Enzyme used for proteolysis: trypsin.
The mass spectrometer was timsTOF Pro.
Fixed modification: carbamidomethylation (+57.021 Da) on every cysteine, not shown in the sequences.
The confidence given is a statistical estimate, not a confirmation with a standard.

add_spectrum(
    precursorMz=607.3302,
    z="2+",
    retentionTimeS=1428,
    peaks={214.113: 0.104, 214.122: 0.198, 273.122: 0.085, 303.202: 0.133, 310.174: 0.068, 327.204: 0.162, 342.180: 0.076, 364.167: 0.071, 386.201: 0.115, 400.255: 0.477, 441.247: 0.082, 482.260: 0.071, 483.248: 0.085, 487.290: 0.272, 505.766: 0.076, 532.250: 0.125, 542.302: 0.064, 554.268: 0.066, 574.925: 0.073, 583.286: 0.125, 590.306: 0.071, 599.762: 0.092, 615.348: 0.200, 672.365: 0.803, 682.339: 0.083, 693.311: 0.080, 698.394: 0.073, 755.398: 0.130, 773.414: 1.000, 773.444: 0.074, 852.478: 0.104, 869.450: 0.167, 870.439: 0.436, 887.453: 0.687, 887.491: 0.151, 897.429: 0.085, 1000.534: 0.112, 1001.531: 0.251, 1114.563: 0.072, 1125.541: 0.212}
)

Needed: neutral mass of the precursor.
1212.646 Da; that is (m/z − 1.00728) times 2.

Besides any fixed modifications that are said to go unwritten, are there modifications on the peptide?
No modification to report.

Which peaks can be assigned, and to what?
y3 +GVK: 303.202
y4 +P: 400.255
y5 +S: 487.290
y6 +Q: 615.348
y7 +G: 672.365
y8 +T: 773.414
y9 +N: 887.453
y10 +L: 1000.534
b2 +VN: 214.122
b3 +L: 327.204
b4 +N: 441.247
b5 +T: 542.302
y8-H2O: 755.398
y9-H2O: 869.450
y9-NH3: 870.439
b3-NH3: 310.174
internal NTG: 273.122
internal NLN: 342.180
internal LNTG: 386.201

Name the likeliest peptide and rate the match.
- VNLNTGQSPGVK (99%)